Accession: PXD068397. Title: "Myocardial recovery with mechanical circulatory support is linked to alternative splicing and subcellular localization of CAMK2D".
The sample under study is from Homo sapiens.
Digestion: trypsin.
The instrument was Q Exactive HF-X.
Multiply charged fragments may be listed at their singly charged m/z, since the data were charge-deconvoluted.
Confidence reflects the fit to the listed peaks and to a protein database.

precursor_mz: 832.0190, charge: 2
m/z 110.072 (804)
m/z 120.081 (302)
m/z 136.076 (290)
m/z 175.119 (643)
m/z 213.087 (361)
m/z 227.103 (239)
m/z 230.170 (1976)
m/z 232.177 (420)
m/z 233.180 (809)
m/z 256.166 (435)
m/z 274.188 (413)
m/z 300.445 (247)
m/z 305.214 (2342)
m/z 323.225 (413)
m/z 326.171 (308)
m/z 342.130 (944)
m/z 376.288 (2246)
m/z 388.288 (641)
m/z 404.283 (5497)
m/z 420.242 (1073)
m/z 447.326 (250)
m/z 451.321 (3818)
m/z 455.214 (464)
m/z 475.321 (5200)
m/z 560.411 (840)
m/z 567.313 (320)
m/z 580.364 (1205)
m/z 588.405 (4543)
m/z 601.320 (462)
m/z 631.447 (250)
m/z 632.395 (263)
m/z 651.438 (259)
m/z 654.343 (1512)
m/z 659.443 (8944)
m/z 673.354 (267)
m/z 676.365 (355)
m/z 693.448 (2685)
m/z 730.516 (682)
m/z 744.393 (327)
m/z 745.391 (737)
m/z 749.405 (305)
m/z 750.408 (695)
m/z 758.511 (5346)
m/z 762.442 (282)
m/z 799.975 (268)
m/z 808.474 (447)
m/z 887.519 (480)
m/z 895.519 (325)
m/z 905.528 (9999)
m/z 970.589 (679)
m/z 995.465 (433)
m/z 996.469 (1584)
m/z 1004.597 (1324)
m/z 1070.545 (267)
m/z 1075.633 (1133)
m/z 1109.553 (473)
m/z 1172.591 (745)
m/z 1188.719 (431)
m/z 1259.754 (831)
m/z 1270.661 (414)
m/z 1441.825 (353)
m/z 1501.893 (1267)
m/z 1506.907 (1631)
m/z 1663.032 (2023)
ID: [TMTpro]-VAIAVPDLEK[TMTpro]
Certainty: 99%
Mods: a TMTpro tag on the N-terminus and a TMTpro tag on K10
Elemental formula: C64[13C]14H133N13[15N]4O21
Calculated mass: 1662.0213 Da
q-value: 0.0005
Source protein: Methylmalonyl-CoA epimerase, mitochondrial (MCEE, Q96PE7)
Position in protein: 51-60
Species: Homo sapiens
Observed mass: 1662.023 Da
Peak annotations: 213.087 is internal PD | 256.166 is internal AIA | 305.214 is cleaved tag | 326.171 is internal PDL | 376.288 is a1 | 404.283 is b1 | 447.326 is a2 | 451.321 is y1 | 455.214 is internal PDLE | 475.321 is b2 | 560.411 is a3 | 580.364 is y2 | 588.405 is b3 | 631.447 is a4 | 659.443 is b4 | 693.448 is y3 | 730.516 is a5 | 758.511 is b5 | 808.474 is y4 | 887.519 is y5-H2O | 905.528 is y5 | 970.589 is b7 | 1004.597 is y6 | 1075.633 is y7 | 1188.719 is y8 | 1259.754 is y9 | 1663.032 is precursor